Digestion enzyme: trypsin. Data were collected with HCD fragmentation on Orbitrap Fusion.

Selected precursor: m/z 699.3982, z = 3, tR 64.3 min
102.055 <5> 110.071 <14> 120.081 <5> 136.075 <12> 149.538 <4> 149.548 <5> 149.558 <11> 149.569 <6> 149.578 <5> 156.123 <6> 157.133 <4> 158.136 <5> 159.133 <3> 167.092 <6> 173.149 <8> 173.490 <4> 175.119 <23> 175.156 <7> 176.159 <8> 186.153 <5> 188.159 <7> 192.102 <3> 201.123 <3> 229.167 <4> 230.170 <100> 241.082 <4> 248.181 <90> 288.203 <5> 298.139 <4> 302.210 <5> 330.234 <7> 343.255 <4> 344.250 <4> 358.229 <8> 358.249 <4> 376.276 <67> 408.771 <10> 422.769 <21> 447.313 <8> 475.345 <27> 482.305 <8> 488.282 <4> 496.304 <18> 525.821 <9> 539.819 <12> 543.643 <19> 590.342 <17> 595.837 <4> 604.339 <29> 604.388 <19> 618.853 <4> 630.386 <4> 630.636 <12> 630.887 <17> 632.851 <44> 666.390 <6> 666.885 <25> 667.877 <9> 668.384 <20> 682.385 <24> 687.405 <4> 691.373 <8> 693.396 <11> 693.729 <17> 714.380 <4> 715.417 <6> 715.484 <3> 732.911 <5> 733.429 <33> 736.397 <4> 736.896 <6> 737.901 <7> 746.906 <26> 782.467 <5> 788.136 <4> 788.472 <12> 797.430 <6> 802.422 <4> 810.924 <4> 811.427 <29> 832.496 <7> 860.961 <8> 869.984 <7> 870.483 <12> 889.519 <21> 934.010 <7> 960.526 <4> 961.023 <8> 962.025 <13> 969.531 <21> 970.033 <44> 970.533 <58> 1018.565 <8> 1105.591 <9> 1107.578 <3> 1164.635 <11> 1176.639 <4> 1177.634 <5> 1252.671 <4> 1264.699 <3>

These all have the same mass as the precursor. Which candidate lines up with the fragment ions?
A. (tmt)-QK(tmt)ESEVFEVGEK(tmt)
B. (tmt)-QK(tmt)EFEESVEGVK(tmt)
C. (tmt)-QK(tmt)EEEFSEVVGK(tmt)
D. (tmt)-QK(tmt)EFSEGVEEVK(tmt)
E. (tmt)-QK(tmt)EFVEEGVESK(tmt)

Select D ((tmt)-QK(tmt)EFSEGVEEVK(tmt)).

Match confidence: 99%
Peaks accounted for:
imm(E)	102.055
imm(F)	120.081
cleaved tag	230.170
a1	330.234
b1	358.229
b2(2+)	358.249
y1	376.276
b3(2+)	422.769
y2	475.345
b4(2+)	496.304
b5(2+)	539.819
b6(2+)	604.339
y3	604.388
b7(2+)	632.851
b8(2+)	682.385
precursor-H2O(3+)	693.396
precursor-NH3(3+)	693.729
y4-H2O	715.417
b2	715.484
y4	733.429
b9-H2O(2+)	737.901
b9(2+)	746.906
b10-H2O(2+)	802.422
b10(2+)	811.427
y5	832.496
b11(2+)	860.961
y11(2+)	869.984
y11(2+) 13C	870.483
y6	889.519
y7	1018.565
y8	1105.591
y9	1252.671
b7	1264.699